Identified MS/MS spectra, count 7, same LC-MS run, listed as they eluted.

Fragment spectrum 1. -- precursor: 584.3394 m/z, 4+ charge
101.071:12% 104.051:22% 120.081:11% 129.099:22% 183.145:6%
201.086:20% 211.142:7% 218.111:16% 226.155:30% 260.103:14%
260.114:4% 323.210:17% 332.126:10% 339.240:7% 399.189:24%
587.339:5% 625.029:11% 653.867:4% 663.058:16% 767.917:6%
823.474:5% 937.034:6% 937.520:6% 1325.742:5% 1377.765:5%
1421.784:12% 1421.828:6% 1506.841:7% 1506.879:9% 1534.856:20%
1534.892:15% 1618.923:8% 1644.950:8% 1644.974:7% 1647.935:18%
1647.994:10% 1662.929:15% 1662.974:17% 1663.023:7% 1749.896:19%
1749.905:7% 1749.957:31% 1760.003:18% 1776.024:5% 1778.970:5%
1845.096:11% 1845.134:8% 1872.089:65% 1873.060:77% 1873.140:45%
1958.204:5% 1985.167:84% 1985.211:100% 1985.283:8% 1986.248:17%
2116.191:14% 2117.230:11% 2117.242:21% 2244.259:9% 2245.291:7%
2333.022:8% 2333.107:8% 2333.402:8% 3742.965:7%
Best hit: LPKPPKPVSKMRMATPLLMQA
How sure: high
Chemical formula: C105H184N28O25S3 | Species: Homo sapiens
Identified fragments: 101.07 -> immonium Q, 104.05 -> immonium M, 183.15 -> a2, 201.09 -> y2-NH3, 211.14 -> b2, 218.11 -> y2, 323.21 -> int. PKP, 332.13 -> y3-NH3, 339.24 -> b3, 587.34 -> b16^3, 625.03 -> b17^3, 823.47 -> b15-NH3^2, 937.03 -> b17^2, 937.52 -> b17^2+i, 1644.95 -> b15-H2O, 1662.97 -> b15, 1760.00 -> b16, 1845.10 -> a17, 1873.06 -> b17, 1986.25 -> b18, 2117.23 -> b19, 2245.29 -> b20

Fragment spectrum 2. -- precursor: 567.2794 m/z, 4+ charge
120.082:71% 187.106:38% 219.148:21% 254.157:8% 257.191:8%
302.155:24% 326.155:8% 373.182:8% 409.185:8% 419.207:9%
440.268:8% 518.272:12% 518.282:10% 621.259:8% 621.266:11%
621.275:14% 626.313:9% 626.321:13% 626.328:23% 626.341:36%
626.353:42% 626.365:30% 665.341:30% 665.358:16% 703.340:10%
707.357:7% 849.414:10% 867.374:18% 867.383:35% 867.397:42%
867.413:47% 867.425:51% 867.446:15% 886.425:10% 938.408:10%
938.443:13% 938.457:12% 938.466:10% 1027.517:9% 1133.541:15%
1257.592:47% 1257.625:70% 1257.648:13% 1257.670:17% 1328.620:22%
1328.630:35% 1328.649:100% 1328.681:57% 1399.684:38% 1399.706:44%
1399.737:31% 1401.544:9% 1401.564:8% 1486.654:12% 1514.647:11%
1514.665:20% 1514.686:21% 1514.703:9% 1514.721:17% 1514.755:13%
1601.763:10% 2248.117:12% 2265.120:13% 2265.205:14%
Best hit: FVRFDSDAASQRMEPRAPW
How sure: very high
Chemical formula: C100H148N30O29S | Species: Homo sapiens
Identified fragments: 120.08 -> immonium F, 219.15 -> a2, 302.16 -> y2, 373.18 -> y3, 419.21 -> int. RFD, 518.27 -> int. VRFD, 626.34 -> y5, 665.34 -> b5, 849.41 -> b7-H2O, 867.40 -> b7, 886.43 -> y7, 938.44 -> b8, 1133.54 -> p^2, 1257.63 -> y10, 1328.65 -> y11, 1399.68 -> y12, 1514.72 -> y13, 1601.76 -> y14

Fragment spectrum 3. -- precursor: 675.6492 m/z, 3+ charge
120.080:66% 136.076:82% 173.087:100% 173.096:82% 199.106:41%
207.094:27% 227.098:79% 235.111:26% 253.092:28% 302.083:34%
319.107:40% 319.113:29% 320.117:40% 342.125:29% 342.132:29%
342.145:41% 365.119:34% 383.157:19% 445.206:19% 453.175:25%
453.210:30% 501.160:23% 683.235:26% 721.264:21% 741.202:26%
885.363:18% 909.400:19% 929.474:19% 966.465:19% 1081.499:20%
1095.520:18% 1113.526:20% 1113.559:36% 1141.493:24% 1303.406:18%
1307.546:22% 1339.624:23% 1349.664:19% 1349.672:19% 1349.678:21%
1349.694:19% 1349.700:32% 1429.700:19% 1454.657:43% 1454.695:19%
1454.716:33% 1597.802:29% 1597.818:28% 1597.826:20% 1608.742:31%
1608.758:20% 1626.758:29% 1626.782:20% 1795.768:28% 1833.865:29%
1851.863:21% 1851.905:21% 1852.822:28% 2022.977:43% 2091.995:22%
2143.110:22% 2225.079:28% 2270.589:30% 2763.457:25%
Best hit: FPEFARYTTPEDATPEPG
How sure: high
Chemical formula: C92H129N21O31 | Species: Homo sapiens
Identified fragments: 120.08 -> immonium F, 136.08 -> immonium Y, 173.10 -> y2, 342.13 -> int. PED, 445.21 -> int. PEFA, 966.47 -> b17-H2O^2, 1095.52 -> b9-H2O, 1113.53 -> b9, 1339.62 -> b11, 1454.66 -> b12, 1608.74 -> b14-H2O, 1626.76 -> b14, 1852.82 -> b16

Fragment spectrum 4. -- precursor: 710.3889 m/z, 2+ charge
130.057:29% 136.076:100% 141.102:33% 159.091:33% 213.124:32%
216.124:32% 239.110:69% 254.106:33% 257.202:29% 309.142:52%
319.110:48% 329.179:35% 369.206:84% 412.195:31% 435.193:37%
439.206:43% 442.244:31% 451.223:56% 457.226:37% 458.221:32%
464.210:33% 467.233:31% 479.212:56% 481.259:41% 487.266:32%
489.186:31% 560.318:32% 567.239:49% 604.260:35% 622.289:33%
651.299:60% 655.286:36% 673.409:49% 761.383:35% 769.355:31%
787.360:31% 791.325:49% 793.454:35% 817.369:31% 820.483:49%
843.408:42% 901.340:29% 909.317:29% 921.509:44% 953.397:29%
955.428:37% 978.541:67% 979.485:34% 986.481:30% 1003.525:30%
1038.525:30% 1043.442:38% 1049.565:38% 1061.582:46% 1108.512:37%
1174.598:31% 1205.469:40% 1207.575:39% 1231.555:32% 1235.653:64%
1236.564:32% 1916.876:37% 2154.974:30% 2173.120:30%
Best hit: LAADAGTFLSRAVQ
How sure: very high
Chemical formula: C62H102N18O20 | Species: Homo sapiens
Identified fragments: 442.24 -> b5, 481.26 -> b6-H2O, 560.32 -> y5, 673.41 -> y6, 820.48 -> y7, 921.51 -> y8, 978.54 -> y9, 1049.57 -> y10, 1174.60 -> b12, 1235.65 -> y12

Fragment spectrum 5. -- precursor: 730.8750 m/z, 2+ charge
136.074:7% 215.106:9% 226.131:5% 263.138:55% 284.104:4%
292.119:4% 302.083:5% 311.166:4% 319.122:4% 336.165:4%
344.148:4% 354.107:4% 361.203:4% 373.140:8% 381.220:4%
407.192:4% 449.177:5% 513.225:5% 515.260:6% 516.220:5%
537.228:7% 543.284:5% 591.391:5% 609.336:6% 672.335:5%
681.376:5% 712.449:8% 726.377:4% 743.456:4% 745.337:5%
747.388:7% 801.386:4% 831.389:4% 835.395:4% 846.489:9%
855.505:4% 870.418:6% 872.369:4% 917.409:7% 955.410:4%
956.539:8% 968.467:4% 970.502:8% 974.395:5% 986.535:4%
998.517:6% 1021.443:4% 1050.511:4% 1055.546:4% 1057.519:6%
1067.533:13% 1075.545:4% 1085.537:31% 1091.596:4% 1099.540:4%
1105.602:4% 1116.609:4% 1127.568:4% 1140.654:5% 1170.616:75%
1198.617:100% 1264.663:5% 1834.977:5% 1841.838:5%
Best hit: VDEDGVVRGASIPF
How sure: very high
Chemical formula: C64H101N17O22 | Species: Homo sapiens
Identified fragments: 215.11 -> b2, 263.14 -> y2, 344.15 -> b3, 543.28 -> b11^2, 672.34 -> y13-H2O^2, 747.39 -> y7, 846.49 -> y8, 870.42 -> b8, 970.50 -> a10, 998.52 -> b10, 1067.53 -> b11-H2O, 1085.54 -> b11, 1170.62 -> a12, 1198.62 -> b12

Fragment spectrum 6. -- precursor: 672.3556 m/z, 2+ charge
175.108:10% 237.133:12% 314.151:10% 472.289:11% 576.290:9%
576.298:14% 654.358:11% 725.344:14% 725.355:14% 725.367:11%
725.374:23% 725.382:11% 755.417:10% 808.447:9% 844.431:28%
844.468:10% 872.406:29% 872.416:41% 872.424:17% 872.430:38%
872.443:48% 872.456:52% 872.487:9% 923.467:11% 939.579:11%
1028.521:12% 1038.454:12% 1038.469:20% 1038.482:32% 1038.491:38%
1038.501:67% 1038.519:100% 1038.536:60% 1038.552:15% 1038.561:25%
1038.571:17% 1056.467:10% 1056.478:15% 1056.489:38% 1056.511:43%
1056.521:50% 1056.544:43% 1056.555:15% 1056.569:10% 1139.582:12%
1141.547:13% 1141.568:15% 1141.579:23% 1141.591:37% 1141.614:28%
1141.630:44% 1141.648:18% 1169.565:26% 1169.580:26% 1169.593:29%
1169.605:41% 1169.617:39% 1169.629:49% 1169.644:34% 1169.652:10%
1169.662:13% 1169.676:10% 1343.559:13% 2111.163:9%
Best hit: DDAPRAVFPSIVG
How sure: high
Chemical formula: C60H94N16O19
Identified fragments: 175.11 -> y2, 576.30 -> b11-H2O^2, 725.36 -> b7, 844.43 -> a8, 872.42 -> b8, 1028.52 -> a10, 1038.50 -> b10-H2O, 1056.51 -> b10, 1141.59 -> a11, 1169.59 -> b11

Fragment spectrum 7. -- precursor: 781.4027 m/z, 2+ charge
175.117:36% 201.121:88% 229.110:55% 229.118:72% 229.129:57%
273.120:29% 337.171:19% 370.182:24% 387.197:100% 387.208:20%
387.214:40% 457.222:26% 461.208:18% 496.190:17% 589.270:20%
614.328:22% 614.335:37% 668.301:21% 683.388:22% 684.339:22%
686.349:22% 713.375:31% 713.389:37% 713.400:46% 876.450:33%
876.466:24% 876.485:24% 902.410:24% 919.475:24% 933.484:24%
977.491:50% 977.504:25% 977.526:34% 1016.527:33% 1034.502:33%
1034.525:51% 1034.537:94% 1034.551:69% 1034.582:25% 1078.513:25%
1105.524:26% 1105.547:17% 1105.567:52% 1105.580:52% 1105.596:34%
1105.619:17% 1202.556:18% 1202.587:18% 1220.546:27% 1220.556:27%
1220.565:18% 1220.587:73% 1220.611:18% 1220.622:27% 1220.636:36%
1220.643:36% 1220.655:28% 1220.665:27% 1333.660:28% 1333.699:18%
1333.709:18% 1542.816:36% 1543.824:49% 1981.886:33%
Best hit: DLLDAGTYVNIPDR
How sure: very high
Chemical formula: C68H108N18O24 | Species: Homo sapiens
Identified fragments: 175.12 -> y1, 201.12 -> a2, 229.12 -> b2, 273.12 -> y2-NH3, 370.18 -> y3-NH3, 387.20 -> y3, 457.22 -> b4, 614.33 -> y5, 668.30 -> b7-H2O, 686.35 -> b7, 713.39 -> y6, 876.45 -> y7, 977.50 -> y8, 1016.53 -> y9-H2O, 1034.53 -> y9, 1105.57 -> y10, 1202.59 -> y11-H2O, 1220.59 -> y11, 1333.66 -> y12

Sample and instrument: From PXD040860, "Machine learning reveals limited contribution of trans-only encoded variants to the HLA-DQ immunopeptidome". Taxon: Homo sapiens. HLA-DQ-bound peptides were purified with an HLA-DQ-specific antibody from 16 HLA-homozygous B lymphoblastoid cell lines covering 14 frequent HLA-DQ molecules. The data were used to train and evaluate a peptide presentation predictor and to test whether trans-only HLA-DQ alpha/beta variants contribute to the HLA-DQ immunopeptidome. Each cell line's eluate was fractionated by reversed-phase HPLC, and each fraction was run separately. Recorded for this sample: run type: fraction series; strain: IHW09075; material: HLA-homozygous B lymphoblastoid cells; medium: RPMI with 15% fetal bovine serum and sodium pyruvate; extract: HLA-DQ-bound peptides (SPVL3 antibody affinity eluate); fraction: RP-HPLC fraction 22. Prep note: protease digestion skipped. The data come from TripleTOF 5600.